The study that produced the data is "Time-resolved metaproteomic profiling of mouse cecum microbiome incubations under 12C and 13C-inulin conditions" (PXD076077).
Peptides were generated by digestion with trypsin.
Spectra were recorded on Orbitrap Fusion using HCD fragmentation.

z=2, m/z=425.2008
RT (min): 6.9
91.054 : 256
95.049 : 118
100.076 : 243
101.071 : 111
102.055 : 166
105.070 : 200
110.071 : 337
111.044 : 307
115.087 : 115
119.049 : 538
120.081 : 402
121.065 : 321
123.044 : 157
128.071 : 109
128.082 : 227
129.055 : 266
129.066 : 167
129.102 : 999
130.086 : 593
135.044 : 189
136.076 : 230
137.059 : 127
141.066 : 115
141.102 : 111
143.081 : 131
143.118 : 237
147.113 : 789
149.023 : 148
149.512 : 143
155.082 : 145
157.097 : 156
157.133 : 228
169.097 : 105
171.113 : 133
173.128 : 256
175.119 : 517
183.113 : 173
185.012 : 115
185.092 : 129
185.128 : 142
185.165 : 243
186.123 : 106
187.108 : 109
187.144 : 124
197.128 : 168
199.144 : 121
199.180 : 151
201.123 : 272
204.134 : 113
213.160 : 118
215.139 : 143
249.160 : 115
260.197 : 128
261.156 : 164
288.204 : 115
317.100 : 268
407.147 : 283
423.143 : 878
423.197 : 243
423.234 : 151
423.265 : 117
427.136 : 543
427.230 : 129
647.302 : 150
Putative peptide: TTEQEGGK - high, 90%
Chemical formula: C33H56N10O16
Monoisotopic mass: 848.3876 Da
Explained intensity: 23%
Bonds covered: 4 of 7
Neutral mass: 848.387 Da
Identified fragments:
mz,ion
147.113,y1
204.134,y2
261.156,y3
647.302,y6
129.102,y1-H2O
130.086,y1-NH3
186.123,y2-H2O
187.108,y2-NH3
185.092,b2-H2O
101.071,immonium Q
102.055,immonium E